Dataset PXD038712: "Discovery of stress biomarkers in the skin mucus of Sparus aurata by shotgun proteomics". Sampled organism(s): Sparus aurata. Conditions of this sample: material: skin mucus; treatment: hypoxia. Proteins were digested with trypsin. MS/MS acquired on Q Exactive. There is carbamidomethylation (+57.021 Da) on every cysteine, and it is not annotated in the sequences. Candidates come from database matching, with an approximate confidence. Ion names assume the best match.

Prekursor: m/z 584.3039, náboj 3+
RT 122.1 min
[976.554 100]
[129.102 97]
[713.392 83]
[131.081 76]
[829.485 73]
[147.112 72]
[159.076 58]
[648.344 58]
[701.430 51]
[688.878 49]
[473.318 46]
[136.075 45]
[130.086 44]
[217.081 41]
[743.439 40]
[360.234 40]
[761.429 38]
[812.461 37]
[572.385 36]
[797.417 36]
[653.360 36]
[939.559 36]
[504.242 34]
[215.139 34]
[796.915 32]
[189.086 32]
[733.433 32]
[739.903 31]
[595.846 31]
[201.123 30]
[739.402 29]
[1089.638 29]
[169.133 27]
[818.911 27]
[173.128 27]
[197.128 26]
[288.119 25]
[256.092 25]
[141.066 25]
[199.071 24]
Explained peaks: 976.554 y8, 129.102 y1-H2O, 131.081 a2, 829.485 y7, 147.112 y1, 159.076 b2, 701.430 y6, 688.878 y12(2+), 473.318 y4, 130.086 y1-NH3, 217.081 DT internal, 360.234 y3, 812.461 y7-NH3, 572.385 y5, 797.417 y14(2+) 13C, 653.360 y11(2+), 504.242 FQEV internal, 215.139 TL internal, 796.915 y14(2+), 189.086 DT-CO internal, 739.903 y13(2+) 13C, 595.846 y10(2+), 739.402 y13(2+), 1089.638 y9, 197.128 TL-H2O internal, 288.119 DTA internal, 256.092 b3-H2O, 141.066 b2-H2O, 199.071 DT-H2O internal
Hits:
#1 ASDTADTLFQEVLGRK, 0.99
Monoisotopic mass: 1749.8897 Da
Backbone bonds with an ion: 13 of 15
Protein match: Exocyst complex component 2 (EXOC2, A0A671VY31)
Observed mass: 1749.890 Da
Order not shown by the fragments: A1-S2, G14-R15